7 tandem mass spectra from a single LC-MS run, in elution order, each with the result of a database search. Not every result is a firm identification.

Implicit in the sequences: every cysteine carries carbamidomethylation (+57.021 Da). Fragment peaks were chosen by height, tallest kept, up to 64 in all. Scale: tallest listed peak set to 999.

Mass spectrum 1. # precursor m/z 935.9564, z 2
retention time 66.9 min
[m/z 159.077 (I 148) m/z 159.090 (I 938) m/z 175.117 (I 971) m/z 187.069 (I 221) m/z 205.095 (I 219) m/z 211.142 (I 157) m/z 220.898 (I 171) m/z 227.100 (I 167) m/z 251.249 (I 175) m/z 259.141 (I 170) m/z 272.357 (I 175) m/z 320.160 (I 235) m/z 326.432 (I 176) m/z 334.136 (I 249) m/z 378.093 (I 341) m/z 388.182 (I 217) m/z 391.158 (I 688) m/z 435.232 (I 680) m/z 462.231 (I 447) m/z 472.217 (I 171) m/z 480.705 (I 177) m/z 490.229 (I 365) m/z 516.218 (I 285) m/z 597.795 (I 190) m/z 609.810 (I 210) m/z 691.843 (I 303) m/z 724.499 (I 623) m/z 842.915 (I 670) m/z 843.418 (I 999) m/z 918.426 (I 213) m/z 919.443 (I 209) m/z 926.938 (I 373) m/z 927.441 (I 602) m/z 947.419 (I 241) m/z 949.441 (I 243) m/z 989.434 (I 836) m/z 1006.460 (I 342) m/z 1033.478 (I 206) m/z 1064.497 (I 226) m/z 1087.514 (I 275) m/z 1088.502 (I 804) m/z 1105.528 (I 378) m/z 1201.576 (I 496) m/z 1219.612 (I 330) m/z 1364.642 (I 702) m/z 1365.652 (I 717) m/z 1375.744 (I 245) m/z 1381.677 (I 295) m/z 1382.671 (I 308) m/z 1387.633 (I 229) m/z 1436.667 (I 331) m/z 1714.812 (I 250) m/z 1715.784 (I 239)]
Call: GEFGVYLVSDGS[Dehydrated]SRPYR
Confidence: 0.40
Could also be: GEFGVYLVSDGSS[Dehydrated]RPYR, 0.35; GEFGVYLVSD[Dehydrated]GSSRPYR, 0.10
Same sequence; the site is what is uncertain.
Explained peaks (top candidate): [(159.077, "a2"), (175.117, "y1"), (187.069, "b2"), (205.095, "internal FG"), (320.160, "internal GVY"), (334.136, "b3"), (391.158, "b4"), (435.232, "y3"), (462.231, "a5"), (472.217, "b5-H2O"), (490.229, "b5"), (609.810, "y11++"), (842.915, "y15++"), (843.418, "y15++ isotope"), (926.938, "precursor-H2O++"), (927.441, "precursor-NH3++"), (989.434, "y9-NH3"), (1006.460, "y9"), (1087.514, "y10-H2O"), (1088.502, "y10-NH3"), (1105.528, "y10"), (1201.576, "y11-NH3"), (1364.642, "y12-NH3"), (1365.652, "y12-NH3 isotope"), (1381.677, "y12"), (1382.671, "y12 isotope"), (1436.667, "b14")]

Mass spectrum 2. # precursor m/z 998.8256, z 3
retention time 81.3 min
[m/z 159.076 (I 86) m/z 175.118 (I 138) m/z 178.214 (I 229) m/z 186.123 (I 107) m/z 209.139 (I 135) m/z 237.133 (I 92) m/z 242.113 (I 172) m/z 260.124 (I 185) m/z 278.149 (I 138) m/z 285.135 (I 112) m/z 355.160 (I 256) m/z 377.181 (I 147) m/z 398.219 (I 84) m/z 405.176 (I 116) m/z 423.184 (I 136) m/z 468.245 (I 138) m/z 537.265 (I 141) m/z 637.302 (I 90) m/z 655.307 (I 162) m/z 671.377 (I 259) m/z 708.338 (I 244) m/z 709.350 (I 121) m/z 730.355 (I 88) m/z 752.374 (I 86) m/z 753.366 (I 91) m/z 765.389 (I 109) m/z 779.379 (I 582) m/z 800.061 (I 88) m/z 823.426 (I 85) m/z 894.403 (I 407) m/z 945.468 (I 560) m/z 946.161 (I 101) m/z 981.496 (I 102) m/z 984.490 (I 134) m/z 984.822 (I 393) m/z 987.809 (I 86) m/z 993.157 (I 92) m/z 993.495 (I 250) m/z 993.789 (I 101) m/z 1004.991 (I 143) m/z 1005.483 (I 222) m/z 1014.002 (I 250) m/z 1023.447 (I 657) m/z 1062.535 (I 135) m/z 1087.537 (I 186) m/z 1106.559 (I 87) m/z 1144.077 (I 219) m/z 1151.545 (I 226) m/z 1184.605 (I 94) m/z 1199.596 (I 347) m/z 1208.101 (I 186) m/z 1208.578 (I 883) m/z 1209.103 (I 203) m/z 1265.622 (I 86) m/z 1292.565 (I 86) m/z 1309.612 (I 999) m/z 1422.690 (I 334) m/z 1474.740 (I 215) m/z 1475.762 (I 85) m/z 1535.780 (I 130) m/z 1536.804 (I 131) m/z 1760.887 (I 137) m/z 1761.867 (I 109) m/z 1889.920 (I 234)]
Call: TGTYR[Deamidated]QLFHPEQLITGKEDAANNYAR
Confidence: 0.99
Explained peaks: [(159.076, "b2"), (175.118, "y1"), (186.123, "internal GK"), (242.113, "b3-H2O"), (260.124, "b3"), (285.135, "internal FH"), (355.160, "internal PEQ"), (398.219, "internal LFH"), (405.176, "b4-H2O"), (423.184, "b4"), (468.245, "internal PEQL"), (637.302, "y5"), (655.307, "y12++"), (708.338, "b6"), (730.355, "b12++"), (779.379, "y7"), (823.426, "y15-H2O++"), (894.403, "y8"), (945.468, "y17++"), (993.157, "precursor-NH3+++"), (993.495, "precursor-NH3+++ isotope"), (1004.991, "y18-H2O++"), (1005.483, "y18-NH3++"), (1014.002, "y18++"), (1023.447, "y9"), (1087.537, "y19++"), (1144.077, "b20++"), (1151.545, "y10"), (1184.605, "b10-H2O"), (1199.596, "y21-NH3++"), (1208.101, "y21++"), (1208.578, "y11"), (1292.565, "y12-NH3"), (1309.612, "y12"), (1422.690, "y13"), (1535.780, "y14"), (1889.920, "y17")]

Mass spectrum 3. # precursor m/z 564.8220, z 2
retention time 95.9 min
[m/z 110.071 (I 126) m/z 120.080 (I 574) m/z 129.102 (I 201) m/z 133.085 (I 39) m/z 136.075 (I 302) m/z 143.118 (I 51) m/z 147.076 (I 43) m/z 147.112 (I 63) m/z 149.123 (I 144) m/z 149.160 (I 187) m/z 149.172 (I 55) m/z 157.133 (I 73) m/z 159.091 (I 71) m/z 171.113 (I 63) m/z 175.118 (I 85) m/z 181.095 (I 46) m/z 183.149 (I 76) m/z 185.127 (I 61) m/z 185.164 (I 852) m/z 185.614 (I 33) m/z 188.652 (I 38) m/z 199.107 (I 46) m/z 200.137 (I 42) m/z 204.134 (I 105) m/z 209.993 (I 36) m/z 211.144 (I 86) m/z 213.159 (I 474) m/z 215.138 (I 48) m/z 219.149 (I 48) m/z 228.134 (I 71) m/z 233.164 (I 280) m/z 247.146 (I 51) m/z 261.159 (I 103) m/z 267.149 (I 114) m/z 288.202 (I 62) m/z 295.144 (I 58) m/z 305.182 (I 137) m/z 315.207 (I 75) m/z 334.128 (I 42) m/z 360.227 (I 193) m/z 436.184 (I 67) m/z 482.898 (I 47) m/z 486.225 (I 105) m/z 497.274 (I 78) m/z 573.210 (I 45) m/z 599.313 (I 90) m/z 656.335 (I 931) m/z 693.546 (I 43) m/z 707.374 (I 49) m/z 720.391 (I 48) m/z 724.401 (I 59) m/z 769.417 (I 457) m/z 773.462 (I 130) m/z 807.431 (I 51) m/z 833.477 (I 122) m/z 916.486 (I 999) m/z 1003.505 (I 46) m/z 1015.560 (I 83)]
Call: LVFLGLD[Dehydrated]NAGK
Confidence: 0.85
Explained peaks: [(120.080, "Imm-F"), (129.102, "y1-H2O"), (143.118, "internal LG-CO"), (147.112, "y1"), (171.113, "internal LG"), (185.164, "a2"), (204.134, "y2"), (213.159, "b2"), (233.164, "internal FL-CO"), (261.159, "internal FL"), (360.227, "b3"), (486.225, "y5"), (599.313, "y6"), (656.335, "y7"), (769.417, "y8"), (916.486, "y9"), (1015.560, "y10")]

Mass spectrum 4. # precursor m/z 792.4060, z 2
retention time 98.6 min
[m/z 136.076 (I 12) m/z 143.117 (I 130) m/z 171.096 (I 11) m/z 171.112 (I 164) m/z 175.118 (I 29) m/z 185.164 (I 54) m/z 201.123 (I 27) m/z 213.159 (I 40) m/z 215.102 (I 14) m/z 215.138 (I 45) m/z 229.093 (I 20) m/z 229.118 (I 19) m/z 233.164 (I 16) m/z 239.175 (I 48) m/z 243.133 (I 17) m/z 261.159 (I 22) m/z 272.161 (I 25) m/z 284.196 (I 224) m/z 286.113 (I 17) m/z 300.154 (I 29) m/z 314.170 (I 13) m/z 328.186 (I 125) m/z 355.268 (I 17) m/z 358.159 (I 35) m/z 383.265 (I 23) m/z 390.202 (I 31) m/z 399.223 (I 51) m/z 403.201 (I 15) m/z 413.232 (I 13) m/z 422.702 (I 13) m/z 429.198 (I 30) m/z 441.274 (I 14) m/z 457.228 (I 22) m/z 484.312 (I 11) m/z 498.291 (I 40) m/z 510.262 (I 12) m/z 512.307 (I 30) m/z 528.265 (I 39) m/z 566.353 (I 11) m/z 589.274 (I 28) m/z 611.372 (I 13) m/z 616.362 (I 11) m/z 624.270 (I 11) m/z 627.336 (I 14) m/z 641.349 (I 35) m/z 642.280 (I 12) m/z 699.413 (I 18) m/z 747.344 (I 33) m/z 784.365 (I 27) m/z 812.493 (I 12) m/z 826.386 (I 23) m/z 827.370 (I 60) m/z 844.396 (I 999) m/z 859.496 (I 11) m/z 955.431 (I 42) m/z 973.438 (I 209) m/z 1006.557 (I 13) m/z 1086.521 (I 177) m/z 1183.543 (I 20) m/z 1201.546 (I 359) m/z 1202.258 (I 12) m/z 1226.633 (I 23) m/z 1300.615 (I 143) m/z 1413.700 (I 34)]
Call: AVLVDLEPGTMD[Dehydrated]SVR
Confidence: 0.65
Could also be: AVLVDLEPGTMDS[Dehydrated]VR, 0.15
Same sequence; the site is what is uncertain.
Explained peaks (top candidate): [(143.117, "a2"), (171.112, "b2"), (175.118, "y1"), (185.164, "internal VL-CO"), (201.123, "internal DL-CO"), (213.159, "internal VL"), (215.102, "internal VD"), (215.138, "internal LE-CO"), (229.118, "internal DL"), (243.133, "internal LE"), (284.196, "b3"), (328.186, "internal LVD"), (355.268, "a4"), (358.159, "internal DLE"), (383.265, "b4"), (422.702, "y8++"), (457.228, "internal VDLE"), (498.291, "b5"), (589.274, "y5"), (611.372, "b6"), (747.344, "y7"), (826.386, "y8-H2O"), (827.370, "y8-NH3"), (844.396, "y8"), (955.431, "y9-H2O"), (973.438, "y9"), (1086.521, "y10"), (1183.543, "y11-H2O"), (1201.546, "y11"), (1300.615, "y12"), (1413.700, "y13")]

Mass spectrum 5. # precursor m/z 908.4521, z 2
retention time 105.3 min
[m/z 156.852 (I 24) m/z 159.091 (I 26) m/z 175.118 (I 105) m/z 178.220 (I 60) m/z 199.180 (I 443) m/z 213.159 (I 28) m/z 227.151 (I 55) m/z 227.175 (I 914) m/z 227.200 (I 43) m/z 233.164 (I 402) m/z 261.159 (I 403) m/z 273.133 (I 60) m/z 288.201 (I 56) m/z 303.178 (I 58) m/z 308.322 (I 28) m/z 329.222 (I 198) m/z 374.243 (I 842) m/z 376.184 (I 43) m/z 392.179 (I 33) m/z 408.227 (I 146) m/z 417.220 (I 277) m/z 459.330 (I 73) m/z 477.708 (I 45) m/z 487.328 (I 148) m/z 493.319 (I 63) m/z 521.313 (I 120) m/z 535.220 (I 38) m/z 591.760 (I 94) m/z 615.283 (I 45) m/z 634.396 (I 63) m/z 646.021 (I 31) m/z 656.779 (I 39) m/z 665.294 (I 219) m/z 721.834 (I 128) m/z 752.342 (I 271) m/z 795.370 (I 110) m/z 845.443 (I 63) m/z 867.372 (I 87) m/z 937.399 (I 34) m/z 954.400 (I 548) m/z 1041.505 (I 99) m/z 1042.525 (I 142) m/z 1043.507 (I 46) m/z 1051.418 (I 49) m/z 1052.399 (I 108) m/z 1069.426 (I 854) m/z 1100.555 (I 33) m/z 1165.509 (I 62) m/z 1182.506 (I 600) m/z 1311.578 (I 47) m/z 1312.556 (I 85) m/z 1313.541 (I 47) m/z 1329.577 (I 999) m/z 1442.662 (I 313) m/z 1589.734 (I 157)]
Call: ILFIFIDSDHTD[Dehydrated]NQR
Confidence: 0.65
Could also be: ILFIFIDSDHT[Dehydrated]DNQR, 0.25
Same sequence; the site is what is uncertain.
Explained peaks (top candidate): [(175.118, "y1"), (199.180, "a2"), (227.175, "b2"), (233.164, "internal LF-CO"), (261.159, "internal LF"), (303.178, "y2"), (374.243, "b3"), (376.184, "internal FID"), (408.227, "internal FIF"), (417.220, "y3"), (459.330, "a4"), (477.708, "y8++"), (487.328, "b4"), (521.313, "internal LFIF"), (535.220, "y9++"), (591.760, "y10++"), (615.283, "y5"), (634.396, "b5"), (656.779, "y11-NH3++"), (665.294, "y11++"), (721.834, "y12++"), (752.342, "y6"), (795.370, "y13++"), (867.372, "y7"), (954.400, "y8"), (1051.418, "y9-H2O"), (1052.399, "y9-NH3"), (1069.426, "y9"), (1182.506, "y10"), (1311.578, "y11-H2O"), (1312.556, "y11-NH3"), (1329.577, "y11"), (1442.662, "y12"), (1589.734, "y13")]

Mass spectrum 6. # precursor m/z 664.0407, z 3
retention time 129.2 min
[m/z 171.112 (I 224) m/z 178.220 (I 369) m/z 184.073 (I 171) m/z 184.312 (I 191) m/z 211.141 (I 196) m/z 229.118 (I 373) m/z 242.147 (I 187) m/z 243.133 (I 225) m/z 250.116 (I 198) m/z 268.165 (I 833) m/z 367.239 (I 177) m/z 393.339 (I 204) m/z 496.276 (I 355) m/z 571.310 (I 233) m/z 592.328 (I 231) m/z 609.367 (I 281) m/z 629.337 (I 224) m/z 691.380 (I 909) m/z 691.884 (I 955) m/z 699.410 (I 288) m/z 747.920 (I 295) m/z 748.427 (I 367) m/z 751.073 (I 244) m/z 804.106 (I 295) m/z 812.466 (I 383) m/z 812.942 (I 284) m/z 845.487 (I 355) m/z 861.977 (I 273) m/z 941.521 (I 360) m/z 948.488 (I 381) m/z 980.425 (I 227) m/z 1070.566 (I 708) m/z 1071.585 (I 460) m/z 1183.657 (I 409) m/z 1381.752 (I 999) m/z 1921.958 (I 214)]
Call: PGIVELPTLEELKVD[Dehydrated]EVK
Confidence: 0.80
Could also be: PGIVELPTLEELKVDE[Dehydrated]VK, 0.05
Same sequence; the site is what is uncertain.
Explained peaks (top candidate): [(171.112, "internal GI"), (229.118, "internal VE"), (243.133, "internal EL"), (268.165, "b3"), (367.239, "b4"), (496.276, "b5"), (571.310, "y5"), (592.328, "y10++"), (609.367, "b6"), (691.380, "y12++"), (691.884, "y12++ isotope"), (699.410, "y6"), (747.920, "y13++"), (748.427, "y13++ isotope"), (861.977, "y15++"), (941.521, "y8"), (1070.566, "y9"), (1183.657, "y10"), (1381.752, "y12")]

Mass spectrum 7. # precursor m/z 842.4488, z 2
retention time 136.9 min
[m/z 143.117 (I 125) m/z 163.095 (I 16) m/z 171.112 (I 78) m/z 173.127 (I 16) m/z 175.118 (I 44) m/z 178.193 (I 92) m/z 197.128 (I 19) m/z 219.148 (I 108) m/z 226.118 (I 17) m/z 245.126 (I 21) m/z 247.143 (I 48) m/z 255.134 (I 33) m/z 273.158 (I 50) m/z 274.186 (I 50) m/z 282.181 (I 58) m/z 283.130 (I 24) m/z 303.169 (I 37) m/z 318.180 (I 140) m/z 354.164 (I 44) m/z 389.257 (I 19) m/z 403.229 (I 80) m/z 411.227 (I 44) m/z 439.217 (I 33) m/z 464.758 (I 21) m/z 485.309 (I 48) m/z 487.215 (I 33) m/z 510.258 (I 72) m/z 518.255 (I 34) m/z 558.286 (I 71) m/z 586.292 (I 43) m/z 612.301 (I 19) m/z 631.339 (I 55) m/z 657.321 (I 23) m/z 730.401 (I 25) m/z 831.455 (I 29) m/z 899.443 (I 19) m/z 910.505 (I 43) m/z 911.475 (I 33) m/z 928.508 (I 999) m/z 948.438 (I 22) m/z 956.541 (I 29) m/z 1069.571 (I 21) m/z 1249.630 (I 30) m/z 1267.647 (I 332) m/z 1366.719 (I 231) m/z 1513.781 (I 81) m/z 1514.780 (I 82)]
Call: AVFVD[Dehydrated]LEPTVIDEVR
Confidence: 0.80
Could also be: AVFVDLE[Dehydrated]PTVIDEVR, 0.05
Same sequence; the site is what is uncertain.
Explained peaks (top candidate): [(143.117, "a2"), (171.112, "b2"), (175.118, "y1"), (219.148, "internal VF-CO"), (247.143, "internal VF"), (274.186, "y2"), (318.180, "b3"), (403.229, "y3"), (439.217, "internal VD[Dehydrated]LE"), (464.758, "y8++"), (518.255, "y4"), (631.339, "y5"), (730.401, "y6"), (831.455, "y7"), (910.505, "y8-H2O"), (911.475, "y8-NH3"), (928.508, "y8"), (1249.630, "y11-H2O"), (1267.647, "y11"), (1366.719, "y12"), (1513.781, "y13"), (1514.780, "y13 isotope")]

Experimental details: The sample is from Homo sapiens. Enzymatic digestion was performed using trypsin. Acquired on Orbitrap Fusion Lumos.